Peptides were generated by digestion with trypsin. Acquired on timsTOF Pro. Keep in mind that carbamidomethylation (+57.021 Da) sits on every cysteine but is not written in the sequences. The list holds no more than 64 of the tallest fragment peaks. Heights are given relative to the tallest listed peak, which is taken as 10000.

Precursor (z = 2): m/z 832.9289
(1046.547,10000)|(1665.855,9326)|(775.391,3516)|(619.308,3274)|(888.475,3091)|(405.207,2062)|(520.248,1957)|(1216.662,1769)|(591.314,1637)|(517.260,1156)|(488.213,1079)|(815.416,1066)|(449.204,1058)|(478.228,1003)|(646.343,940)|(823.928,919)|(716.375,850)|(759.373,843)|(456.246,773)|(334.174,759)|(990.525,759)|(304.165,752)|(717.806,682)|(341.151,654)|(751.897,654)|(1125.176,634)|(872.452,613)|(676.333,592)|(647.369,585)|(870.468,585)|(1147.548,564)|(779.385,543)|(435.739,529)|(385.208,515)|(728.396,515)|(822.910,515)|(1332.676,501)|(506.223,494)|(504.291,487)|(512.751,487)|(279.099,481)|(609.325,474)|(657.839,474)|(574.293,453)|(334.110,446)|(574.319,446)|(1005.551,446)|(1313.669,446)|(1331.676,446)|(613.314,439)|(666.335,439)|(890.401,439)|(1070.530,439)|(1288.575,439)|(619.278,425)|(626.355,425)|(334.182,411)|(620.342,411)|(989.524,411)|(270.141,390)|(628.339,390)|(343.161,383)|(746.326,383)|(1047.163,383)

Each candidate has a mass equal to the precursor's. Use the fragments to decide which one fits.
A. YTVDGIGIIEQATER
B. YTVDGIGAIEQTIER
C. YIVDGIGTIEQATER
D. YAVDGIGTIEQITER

D, namely YAVDGIGTIEQITER.

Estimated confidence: 99%
Fragment assignments:
- y_9, 1046.547
- y_6, 775.391
- b_6, 619.308
- y_7, 888.475
- y_3, 405.207
- y_11, 1216.662
- a_6, 591.314
- b_5-H2O, 488.213
- b_4, 449.204
- a_5, 478.228
- y_5, 646.343
- p-H2O 2+, 823.928
- b_8-H2O, 759.373
- b_3, 334.174
- y_2, 304.165
- b_9-H2O, 872.452
- b_7, 676.333
- y_7-H2O, 870.468
- b_11, 1147.548
- y_7-H2O 2+, 435.739
- VDGI internal, 385.208
- y_12 iso1, 1332.676
- b_5, 506.223
- y_12-NH3 2+, 657.839
- y_12-H2O, 1313.669
- y_12, 1331.676
- y_12 2+, 666.335
- y_8, 989.524
- y_5-H2O, 628.339
- AVDG internal, 343.161